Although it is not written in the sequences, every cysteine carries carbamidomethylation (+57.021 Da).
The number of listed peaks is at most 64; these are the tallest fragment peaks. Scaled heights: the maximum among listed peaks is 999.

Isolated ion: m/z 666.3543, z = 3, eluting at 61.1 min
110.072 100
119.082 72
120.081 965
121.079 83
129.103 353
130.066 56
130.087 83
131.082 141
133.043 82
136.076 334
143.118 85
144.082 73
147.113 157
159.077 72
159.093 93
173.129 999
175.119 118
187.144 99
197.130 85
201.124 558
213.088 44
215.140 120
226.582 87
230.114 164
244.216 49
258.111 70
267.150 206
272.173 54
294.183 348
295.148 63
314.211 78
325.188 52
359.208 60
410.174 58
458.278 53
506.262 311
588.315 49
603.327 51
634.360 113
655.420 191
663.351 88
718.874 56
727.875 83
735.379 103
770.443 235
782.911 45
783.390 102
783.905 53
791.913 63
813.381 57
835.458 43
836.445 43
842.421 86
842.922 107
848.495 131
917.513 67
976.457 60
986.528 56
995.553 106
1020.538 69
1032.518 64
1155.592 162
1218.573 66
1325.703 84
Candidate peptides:
* SLLTQEGICFTLKPDFK (prob. 0.99)
Modifications: only the fixed ones | Theoretical neutral mass: 1996.0339 Da | Share of listed intensity explained: 64% | Cleavages seen: 12 of 16 | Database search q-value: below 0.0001 | Measured neutral mass: 1996.041 Da
Interpreted peaks: 120.08 (F immonium) | 129.10 (y1-H2O) | 130.09 (y1-NH3) | 133.04 (C(cam) immonium) | 147.11 (y1) | 173.13 (a2) | 187.14 (int. LT-CO) | 197.13 (int. LT-H2O) | 201.12 (b2) | 213.09 (int. PD) | 215.14 (int. LT) | 230.11 (int. TQ) | 258.11 (int. QE) | 294.18 (y2) | 314.21 (b3) | 506.26 (y4) | 634.36 (y5) | 663.35 (y11^2) | 718.87 (y12-H2O^2) | 727.88 (y12^2) | 783.39 (y13-NH3^2) | 791.91 (y13^2) | 842.42 (y14^2) | 842.92 (y14^2 M+1) | 848.50 (y7) | 995.55 (y8) | 1155.59 (y9) | 1325.70 (y11)

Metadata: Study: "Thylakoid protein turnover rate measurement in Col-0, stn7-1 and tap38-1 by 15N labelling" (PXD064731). Taxon: Arabidopsis thaliana. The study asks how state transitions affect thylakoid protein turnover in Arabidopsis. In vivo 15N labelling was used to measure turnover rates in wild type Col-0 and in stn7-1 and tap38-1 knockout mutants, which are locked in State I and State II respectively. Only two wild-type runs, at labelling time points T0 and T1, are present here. The sample: strain: Col-0; genotype: wild type; treatment: 15N metabolic labelling. Peptides were generated by digestion with trypsin. Instrument: Orbitrap Exploris 240; fragmentation: HCD.